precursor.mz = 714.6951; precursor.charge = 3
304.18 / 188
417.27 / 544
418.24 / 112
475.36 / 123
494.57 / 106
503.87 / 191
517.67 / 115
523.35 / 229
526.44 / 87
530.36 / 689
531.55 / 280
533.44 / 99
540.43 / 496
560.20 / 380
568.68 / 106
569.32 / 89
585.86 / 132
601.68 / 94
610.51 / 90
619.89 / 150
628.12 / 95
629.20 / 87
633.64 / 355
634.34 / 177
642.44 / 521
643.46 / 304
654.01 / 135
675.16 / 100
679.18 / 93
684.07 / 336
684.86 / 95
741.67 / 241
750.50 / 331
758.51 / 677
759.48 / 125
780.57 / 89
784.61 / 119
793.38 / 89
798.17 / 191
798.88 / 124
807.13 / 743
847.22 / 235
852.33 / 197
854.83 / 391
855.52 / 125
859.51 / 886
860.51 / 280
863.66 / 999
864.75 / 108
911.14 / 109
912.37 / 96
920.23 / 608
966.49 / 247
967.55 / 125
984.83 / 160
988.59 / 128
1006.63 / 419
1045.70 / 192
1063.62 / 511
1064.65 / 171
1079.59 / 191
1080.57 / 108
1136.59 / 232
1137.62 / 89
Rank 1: GYHYM[Oxidation]LANLGFTDILLER
Conf.: 0.99
Mods: oxidation on M5 | Molecular formula: C98H148N24O28S | Theoretical neutral mass: 2141.0616 Da | Mass error: +0.9 ppm | Cleavages seen: 11 of 17 | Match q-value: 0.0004 | Protein's organism: Rattus norvegicus | Measured neutral mass: 2141.063 Da | Stretches of unproven order: G1-A7
Annotation: 304.18: y2 | 417.27: y3 | 418.24: y3 isotope | 503.87: y8(2+) | 530.36: y4 | 531.55: y4 isotope | 540.43: b9(2+) | 642.44: b11(2+) | 643.46: y5 | 684.07: b12-18(2+) | 750.50: b13(2+) | 758.51: y6 | 759.48: y6 isotope | 807.13: b14(2+) | 852.33: b7 | 859.51: y7 | 860.51: y7 isotope | 863.66: b15(2+) | 911.14: b16-18(2+) | 920.23: b16(2+) | 966.49: b8 | 967.55: b8 isotope | 984.83: b17(2+) | 988.59: y8-18 | 1006.63: y8 | 1063.62: y9 | 1064.65: y9 isotope | 1079.59: b9 | 1080.57: b9 isotope | 1136.59: b10 | 1137.62: b10 isotope

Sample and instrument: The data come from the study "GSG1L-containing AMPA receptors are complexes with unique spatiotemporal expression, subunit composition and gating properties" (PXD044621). Species of origin: Rattus norvegicus. Proteins were cut into peptides with trypsin. The instrument in this experiment was LTQ Orbitrap Elite. Fragments were measured at unit resolution, so match them within 0.5 m/z.